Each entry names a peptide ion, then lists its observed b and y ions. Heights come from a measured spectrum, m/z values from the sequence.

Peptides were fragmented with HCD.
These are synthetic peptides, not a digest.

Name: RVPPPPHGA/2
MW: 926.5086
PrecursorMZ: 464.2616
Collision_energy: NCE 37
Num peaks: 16
225.645 100 b4 2+
256.177 58 b2
274.171 54 b5 2+
284.135 10 y3
322.698 4 b6 2+
336.677 2 y7 2+
353.230 48 b3
381.188 7 y4
391.227 10 b7 2+
419.738 5 b8 2+
450.282 16 b4
478.241 15 y5
547.335 7 b5
575.294 6 y6
644.388 4 b6
672.346 5 y7

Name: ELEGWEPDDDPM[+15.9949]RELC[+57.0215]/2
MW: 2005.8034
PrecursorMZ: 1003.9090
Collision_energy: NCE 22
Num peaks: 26
179.048 13 y1
243.134 1 b2
292.133 13 y2
372.177 8 b3
421.175 2 y3
577.276 4 y4
615.277 21 b5
632.253 6 y10 2+
696.774 3 y11 2+
744.320 55 b6
789.814 5 y12 2+
793.825 2 b13 2+
818.324 20 y13 2+
821.364 25 y6
858.346 14 b14 2+
882.846 25 y14 2+
914.888 58 b15 2+
936.391 8 y7
1051.418 5 y8
1071.427 5 b9
1186.453 7 b10
1263.498 100 y10
1392.541 23 y11
1586.643 2 b13
1635.641 4 y13
1828.769 1 b15

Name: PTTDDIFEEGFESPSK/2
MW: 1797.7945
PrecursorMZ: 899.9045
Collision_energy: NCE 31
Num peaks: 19
147.113 26 y1
199.108 48 b2
234.145 9 y2
300.155 9 b3
331.198 72 y3
415.182 31 b4
418.230 53 y4
530.209 83 b5
547.272 22 y5
643.293 19 b6
751.362 41 y7
880.405 31 y8
1009.447 41 y9
1156.516 100 y10
1269.600 28 y11
1384.627 15 y12
1499.654 18 y13
1600.701 25 y14
1701.749 12 y15

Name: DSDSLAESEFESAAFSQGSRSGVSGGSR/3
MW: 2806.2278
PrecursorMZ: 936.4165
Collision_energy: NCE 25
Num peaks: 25
175.119 4 y1
203.066 7 b2
318.093 6 b3
405.125 19 b4
503.755 4 y11 2+
518.209 8 b5
567.784 2 y12 2+
589.246 9 b6
611.300 7 y13 2+
684.834 4 y14 2+
718.289 6 b7
720.353 10 y15 2+
755.871 8 y16 2+
799.388 20 y17 2+
805.321 2 b8
863.909 19 y18 2+
937.443 51 y19 2+
1001.964 22 y20 2+
1045.480 79 y21 2+
1110.002 67 y22 2+
1145.520 100 y23 2+
1202.062 11 y24 2+
1245.578 6 y25 2+
1273.549 2 b26 2+
1303.092 2 y26 2+

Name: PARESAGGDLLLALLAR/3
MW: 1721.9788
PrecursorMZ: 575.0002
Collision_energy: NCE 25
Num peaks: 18
169.097 6 b2
175.119 5 y1
246.156 13 y2
328.726 13 y6 2+
359.240 21 y3
421.194 56 b9 2+
472.324 39 y4
477.736 79 b10 2+
534.278 71 b11 2+
543.361 97 y5
590.820 33 b12 2+
626.338 29 b13 2+
656.445 100 y6
682.880 7 b14 2+
769.529 27 y7
841.380 26 b9
954.464 42 b10
1067.548 23 b11

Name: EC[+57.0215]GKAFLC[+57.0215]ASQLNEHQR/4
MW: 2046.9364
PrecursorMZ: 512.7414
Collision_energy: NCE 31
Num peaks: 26
175.119 56 y1
290.081 6 b2
303.178 35 y2
342.165 9 y5 2+
398.707 25 y6 2+
414.860 12 y10 3+
440.236 44 y3
462.736 15 y7 2+
506.252 95 y8 2+
541.771 87 y9 2+
567.955 11 y14 3+
569.279 30 y4
586.962 29 y15 3+
621.786 100 y10 2+
678.328 20 y11 2+
683.318 89 b12 2+
683.322 89 y5
693.302 10 b6
751.862 7 y12 2+
787.381 18 y13 2+
796.406 66 y6
806.387 7 b7
924.465 16 y7
966.417 6 b8
1011.497 26 y8
1082.534 6 y9

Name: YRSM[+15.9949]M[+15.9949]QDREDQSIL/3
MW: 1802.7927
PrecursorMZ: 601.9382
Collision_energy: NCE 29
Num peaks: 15
132.102 27 y1
245.186 6 y2
277.623 1 b4 2+
320.172 1 b2
351.141 1 b5 2+
415.170 1 b6 2+
472.684 1 b7 2+
550.734 1 b8 2+
554.239 1 b4
615.255 2 b9 2+
672.769 21 b10 2+
736.798 28 b11 2+
780.314 100 b12 2+
836.856 36 b13 2+
944.360 1 b7

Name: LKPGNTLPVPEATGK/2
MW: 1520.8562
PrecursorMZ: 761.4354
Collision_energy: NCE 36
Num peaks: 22
147.113 5 y1
204.134 11 y2
242.186 6 b2
305.182 14 y3
339.239 1 b3
376.219 14 y4
399.721 1 y8 2+
456.263 1 y9 2+
505.262 3 y5
602.314 100 y6
611.351 2 b6
640.846 4 y13 2+
701.383 5 y7
704.893 4 y14 2+
724.435 1 b7
798.436 80 y8
911.520 9 y9
920.556 3 b9
1012.567 4 y10
1126.610 2 y11
1183.632 6 y12
1280.684 12 y13

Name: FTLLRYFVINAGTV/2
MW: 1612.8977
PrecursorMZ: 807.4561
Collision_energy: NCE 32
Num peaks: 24
118.086 20 y1
219.134 46 y2
249.123 15 b2
276.155 13 y3
347.193 4 y4
461.235 5 y5
471.266 6 b7 2+
475.292 2 b4
520.800 13 b8 2+
574.320 4 y6
577.342 4 b9 2+
631.393 22 b5
634.364 7 b10 2+
669.882 16 b11 2+
698.393 2 b12 2+
794.456 13 b6
941.524 41 b7
1040.593 100 b8
1139.621 5 y10
1153.677 67 b9
1252.705 4 y11
1267.720 36 b10
1338.757 17 b11
1395.778 20 b12